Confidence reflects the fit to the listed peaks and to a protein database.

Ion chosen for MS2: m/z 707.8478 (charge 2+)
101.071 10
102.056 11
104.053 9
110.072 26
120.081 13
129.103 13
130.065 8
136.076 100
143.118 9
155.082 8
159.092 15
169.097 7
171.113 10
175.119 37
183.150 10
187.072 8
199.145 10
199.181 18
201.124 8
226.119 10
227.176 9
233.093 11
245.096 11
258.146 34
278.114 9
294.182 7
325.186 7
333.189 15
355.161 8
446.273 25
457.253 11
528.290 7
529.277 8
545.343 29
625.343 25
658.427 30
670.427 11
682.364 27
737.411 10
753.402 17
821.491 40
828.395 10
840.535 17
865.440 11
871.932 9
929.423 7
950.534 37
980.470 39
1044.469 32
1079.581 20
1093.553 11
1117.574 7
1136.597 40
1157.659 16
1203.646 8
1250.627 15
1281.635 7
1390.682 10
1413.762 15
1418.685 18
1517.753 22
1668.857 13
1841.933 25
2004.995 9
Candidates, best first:
1. SGLIDTTEM[Oxidation]YLR [0.90]
Chemical formula: C60H99N15O22S | Calculated monoisotopic mass: 1413.6810 Da | Precursor error: +0.0 ppm | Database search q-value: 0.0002 | Precursor neutral mass: 1413.681 Da
Assigned peaks:
ion	m/z
y1	175.119
y6	828.395
y8	1044.469
b3	258.146
y7-CH4SO	865.440
y8-CH4SO	980.470
y9-CH4SO	1093.553
immonium E	102.056
immonium M	104.053
immonium Y	136.076

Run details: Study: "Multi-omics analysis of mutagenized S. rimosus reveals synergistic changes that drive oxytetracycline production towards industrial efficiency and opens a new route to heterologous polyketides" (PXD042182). Sample organism: Streptomyces rimosus subsp. rimosus. The sample: material: cells. enzyme=trypsin. Tandem mass spectra were obtained on Q Exactive HF. Peaks come from MaxQuant's processed lists, in which most multiply charged fragments are given as 1+.